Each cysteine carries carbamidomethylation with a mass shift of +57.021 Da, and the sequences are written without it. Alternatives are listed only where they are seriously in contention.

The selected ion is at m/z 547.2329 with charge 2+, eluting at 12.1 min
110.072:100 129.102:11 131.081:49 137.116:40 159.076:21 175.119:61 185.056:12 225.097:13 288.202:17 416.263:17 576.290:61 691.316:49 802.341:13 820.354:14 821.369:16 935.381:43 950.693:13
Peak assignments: a_2+ at 131.08; b_2+ at 159.08; y_1+ at 175.12; y_2+ at 288.20; y_3+ at 416.26; y_4+ at 576.29; y_5+ at 691.32; y_6-H2O+ at 802.34; y_6+ at 820.35; y_7+ at 935.38
Best match: ASDEDCQLR
Estimated probability: 99%
Mods: only the fixed ones
Chemical formula: C41H68N14O19S
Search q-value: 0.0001
Protein: Myb/SANT-like DNA-binding domain-containing protein 7 (MSANTD7, A0A1W2PQ72)
Observed mass: 1092.451 Da
Residues whose order the peaks leave open: A1-S2

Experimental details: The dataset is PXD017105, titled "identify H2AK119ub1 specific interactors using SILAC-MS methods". Origin (species): Homo sapiens. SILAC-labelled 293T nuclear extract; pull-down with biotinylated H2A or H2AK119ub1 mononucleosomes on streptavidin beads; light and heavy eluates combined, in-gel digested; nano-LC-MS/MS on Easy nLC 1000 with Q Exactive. Sample conditions: strain: HEK293T; material: nuclear extract pull-down; extract: mononucleosome pull-down, in-gel digest; bait: H2AK119ub1 mononucleosome and unmodified H2A mononucleosome mixed. enzyme=trypsin. Acquisition: HCD on Q Exactive.